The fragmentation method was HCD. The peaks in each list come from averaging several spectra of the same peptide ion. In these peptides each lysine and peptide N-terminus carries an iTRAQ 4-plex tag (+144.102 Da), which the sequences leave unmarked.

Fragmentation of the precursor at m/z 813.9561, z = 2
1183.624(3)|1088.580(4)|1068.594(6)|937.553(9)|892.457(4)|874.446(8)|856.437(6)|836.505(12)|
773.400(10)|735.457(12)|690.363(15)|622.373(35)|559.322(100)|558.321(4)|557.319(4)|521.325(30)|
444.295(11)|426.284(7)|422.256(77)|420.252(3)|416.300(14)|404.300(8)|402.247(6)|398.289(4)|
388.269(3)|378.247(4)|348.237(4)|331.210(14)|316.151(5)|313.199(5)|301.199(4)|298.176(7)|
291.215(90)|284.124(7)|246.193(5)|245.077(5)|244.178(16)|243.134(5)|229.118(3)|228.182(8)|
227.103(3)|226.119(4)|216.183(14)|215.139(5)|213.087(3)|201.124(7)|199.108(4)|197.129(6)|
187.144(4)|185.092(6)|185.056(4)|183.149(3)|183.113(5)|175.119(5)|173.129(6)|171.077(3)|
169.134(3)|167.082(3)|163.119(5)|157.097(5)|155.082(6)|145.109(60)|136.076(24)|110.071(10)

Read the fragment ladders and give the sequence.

Precursor record: m/z 813.9561 | charge 2+ | neutral mass 1625.898 Da.

From the C-terminus, the y series, with water plus one proton (19.018) as its origin:
y1 291.215: +272.197 = K(+144.10)
y2 422.256: +131.041 = M
y3 521.325: +99.069 = V
y4 622.373: +101.048 = T
y5 735.457: +113.084 = L/I
y6 836.505: +101.048 = T
y7 937.553: +101.048 = T
y8 1068.594: +131.041 = M
y9 1183.624: +115.030 = D
Gap from the last y ion to MH+: 443.28 = possibly L/I + W, after taking off the terminal +144.10

b ladder (N-terminus first), start = proton (1.007):
b1 244.178: +243.171 = V with the terminal +144.10
b2 331.210: +87.032 = S
b3 444.295: +113.085 = L/I
b4 559.322: +115.027 = D
b5 690.363: +131.041 = M
b7 892.457: +202.094 = possibly A + M, or C + V, or T + T

The peptide VSLDMTTLTVMK is the match, with a theoretical mass of 1625.898 Da. The mass differences alone cannot distinguish L from I.

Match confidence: near certain
Fragment annotation: 559.322 is b4; 291.215 is y1; 422.256 is y2; 145.109 is intact tag; 622.373 is y4; 521.325 is y3; 244.178 is b1; 690.363 is b5; 416.300 is a3; 216.183 is a1; 331.210 is b2; 836.505 is y6; 735.457 is y5; 444.295 is b3; 773.400 is b6-H2O; 937.553 is y7; 874.446 is b7-H2O; 201.124 is int(SL); 426.284 is b3-H2O; 1068.594 is y8; 197.129 is int(TL-H2O); 173.129 is int(SL-CO); 316.151 is int(SLD); 313.199 is b2-H2O; 183.113 is int(SL-H2O); 215.139 is int(TL); 892.457 is b7; 1088.580 is b9-H2O; 187.144 is int(TL-CO); 1183.624 is y9; 229.118 is int(LD)